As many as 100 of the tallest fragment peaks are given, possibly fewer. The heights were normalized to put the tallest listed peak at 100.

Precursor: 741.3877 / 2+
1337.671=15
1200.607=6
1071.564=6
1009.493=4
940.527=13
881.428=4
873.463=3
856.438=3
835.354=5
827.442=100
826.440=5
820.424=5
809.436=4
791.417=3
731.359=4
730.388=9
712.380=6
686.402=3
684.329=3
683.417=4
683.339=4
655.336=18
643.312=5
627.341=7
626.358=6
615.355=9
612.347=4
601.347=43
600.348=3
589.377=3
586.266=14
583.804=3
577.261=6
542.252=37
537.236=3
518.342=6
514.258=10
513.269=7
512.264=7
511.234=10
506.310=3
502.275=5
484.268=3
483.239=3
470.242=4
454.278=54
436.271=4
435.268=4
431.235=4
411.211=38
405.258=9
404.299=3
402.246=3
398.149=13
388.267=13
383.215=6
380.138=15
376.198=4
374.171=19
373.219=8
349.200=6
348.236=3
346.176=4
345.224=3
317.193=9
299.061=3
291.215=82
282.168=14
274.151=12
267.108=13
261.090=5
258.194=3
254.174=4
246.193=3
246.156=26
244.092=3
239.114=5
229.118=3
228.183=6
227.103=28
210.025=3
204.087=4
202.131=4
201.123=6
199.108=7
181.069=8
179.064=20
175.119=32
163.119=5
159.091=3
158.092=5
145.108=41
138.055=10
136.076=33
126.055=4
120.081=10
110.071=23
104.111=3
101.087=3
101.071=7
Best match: (+144.10)-HEMLPEFYK(+144.10), almost certain
Modified residues: an iTRAQ 4-plex tag on the N-terminus and an iTRAQ 4-plex tag on K9
Formula: C64[13C]6H104N14[15N]2O17S
Mass error: -1.3 ppm
Bond coverage: 8 of 8
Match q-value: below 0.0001
Protein: Cullin-associated NEDD8-dissociated protein 1 (Cand1, Q6ZQ38)
Organism: Mus musculus
Measured neutral mass: 1480.761 Da
Stretches of unproven order: none
Fragment ions:
m/z 827.442: y5
m/z 291.215: y1
m/z 454.278: y2
m/z 601.347: y3
m/z 145.108: tag ion
m/z 411.211: b2
m/z 542.252: b3
m/z 136.076: Y immonium
m/z 227.103: int PE
m/z 110.071: H immonium
m/z 374.171: int PEF
m/z 655.336: b4
m/z 282.168: b1
m/z 940.527: y6
m/z 120.081: F immonium
m/z 514.258: a3
m/z 730.388: y4
m/z 627.341: a4
m/z 199.108: int PE-CO
m/z 1200.607: y8
m/z 1071.564: y7
m/z 383.215: a2
m/z 712.380: y4-H2O
m/z 261.090: int EM
m/z 436.271: y2-H2O
m/z 254.174: a1
m/z 881.428: b6
m/z 809.436: y5-H2O
m/z 537.236: int PEFY

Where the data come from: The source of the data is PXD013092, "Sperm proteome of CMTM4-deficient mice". The biological material was derived from Mus musculus. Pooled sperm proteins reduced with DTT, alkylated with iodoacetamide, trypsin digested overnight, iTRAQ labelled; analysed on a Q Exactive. Sample conditions: material: sperm; itraq mix: Cmtm4 knockout and wild type. Peptides were generated by digestion with trypsin. The experiment used Q Exactive as its mass spectrometer.